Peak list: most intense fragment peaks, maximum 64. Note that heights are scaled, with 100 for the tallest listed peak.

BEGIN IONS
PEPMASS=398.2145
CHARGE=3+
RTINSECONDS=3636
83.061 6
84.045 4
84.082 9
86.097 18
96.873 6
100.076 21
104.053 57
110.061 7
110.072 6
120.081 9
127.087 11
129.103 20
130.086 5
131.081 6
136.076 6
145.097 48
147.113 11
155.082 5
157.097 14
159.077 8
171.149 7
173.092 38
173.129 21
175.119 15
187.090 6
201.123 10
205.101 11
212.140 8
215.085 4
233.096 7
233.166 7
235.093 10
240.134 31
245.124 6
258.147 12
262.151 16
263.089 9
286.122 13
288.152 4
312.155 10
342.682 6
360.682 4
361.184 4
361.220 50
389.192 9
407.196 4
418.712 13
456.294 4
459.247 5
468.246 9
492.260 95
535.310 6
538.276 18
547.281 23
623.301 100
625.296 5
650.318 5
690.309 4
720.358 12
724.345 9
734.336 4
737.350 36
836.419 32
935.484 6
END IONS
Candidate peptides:
1. VGTVVSDKMEK (99%)
Modifications: none
Chemical formula: C50H89N13O18S
Precursor mass error: +4.0 ppm
Share of listed intensity explained: 31%
Cleavages seen: 8 of 10
Precursor neutral mass: 1191.622 Da
Ion assignments:
  84.045 imm(E-H2O)
  84.082 imm(K-NH3)
  104.053 imm(M)
  129.103 a2
  130.086 y1-NH3
  147.113 y1
  157.097 b2
  240.134 b3-H2O
  258.147 b3
  407.196 y3
  418.712 y7 2+
  468.246 y8 2+
  538.276 y10-H2O 2+
  547.281 y10 2+
  650.318 y5
  737.350 y6
  836.419 y7
  935.484 y8

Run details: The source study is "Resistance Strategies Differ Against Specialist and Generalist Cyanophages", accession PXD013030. Sample conditions: organism: Synechococcus; treatment: cyanophage infection. The protein sample was treated with trypsin for digestion. Instrument: Q Exactive, HCD.